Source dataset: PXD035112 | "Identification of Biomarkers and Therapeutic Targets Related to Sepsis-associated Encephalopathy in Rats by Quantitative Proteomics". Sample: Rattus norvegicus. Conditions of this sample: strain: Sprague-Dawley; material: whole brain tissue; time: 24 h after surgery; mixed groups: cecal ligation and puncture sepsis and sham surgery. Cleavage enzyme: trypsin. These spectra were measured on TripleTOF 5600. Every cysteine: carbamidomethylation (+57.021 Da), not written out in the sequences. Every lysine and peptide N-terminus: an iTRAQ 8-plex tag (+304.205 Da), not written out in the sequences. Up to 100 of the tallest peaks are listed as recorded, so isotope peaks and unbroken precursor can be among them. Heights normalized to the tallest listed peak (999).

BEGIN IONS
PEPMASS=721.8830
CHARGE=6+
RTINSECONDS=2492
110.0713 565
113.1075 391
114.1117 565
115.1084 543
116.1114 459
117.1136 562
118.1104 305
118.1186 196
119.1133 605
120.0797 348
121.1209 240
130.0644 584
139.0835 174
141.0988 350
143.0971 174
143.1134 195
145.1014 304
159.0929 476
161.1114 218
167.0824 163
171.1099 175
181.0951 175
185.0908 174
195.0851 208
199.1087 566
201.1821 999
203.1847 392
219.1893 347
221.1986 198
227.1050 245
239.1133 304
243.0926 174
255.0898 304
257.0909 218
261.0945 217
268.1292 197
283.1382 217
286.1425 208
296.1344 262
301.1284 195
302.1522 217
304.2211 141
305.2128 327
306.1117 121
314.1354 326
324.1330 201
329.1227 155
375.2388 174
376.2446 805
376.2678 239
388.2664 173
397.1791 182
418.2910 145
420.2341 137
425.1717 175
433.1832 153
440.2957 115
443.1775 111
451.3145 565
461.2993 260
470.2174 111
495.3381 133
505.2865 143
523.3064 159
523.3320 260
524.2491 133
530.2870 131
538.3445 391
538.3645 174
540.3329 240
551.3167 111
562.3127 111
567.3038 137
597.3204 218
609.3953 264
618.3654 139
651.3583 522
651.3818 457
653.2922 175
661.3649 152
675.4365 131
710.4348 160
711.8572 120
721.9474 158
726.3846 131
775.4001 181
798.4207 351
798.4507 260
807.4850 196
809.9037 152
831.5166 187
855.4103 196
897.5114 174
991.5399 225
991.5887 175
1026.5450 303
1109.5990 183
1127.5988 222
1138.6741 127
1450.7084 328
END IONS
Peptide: AFQFVETHGEVCPANWTPESPTIKPSPTASK - 0.99
Modifications: only the fixed ones
Elemental formula: C174[13C]21H301N48[15N]3O57S
Mass error: -0.4 ppm
From protein: Thioredoxin-dependent peroxide reductase, mitochondrial (Prdx3, Q9Z0V6)
Location: 219-249
Peak assignments: 376.24 [b1] | 119.11 [reporter] | 110.07 [imm. H] | 114.11 [reporter] | 451.31 [y1] | 117.11 [reporter] | 115.11 [reporter] | 159.09 [imm. W] | 116.11 [reporter] | 651.38 [b3] | 113.11 [reporter] | 538.34 [y2] | 1450.71 [b10] | 305.21 [whole tag] | 314.14 [internal-PES] | 118.11 [reporter] | 1026.55 [b6] | 609.40 [y3] | 296.13 [internal-THG] | 798.45 [b4] | 121.12 [reporter] | 1127.60 [b7] | 283.14 [internal-PAN] | 118.12 [reporter] | 807.49 [y5] | 855.41 [b12++] | 1109.60 [b7-H2O] | 775.40 [b11++] | 991.59 [y7] | 897.51 [b5] | 710.43 [y4] | 523.31 [b2]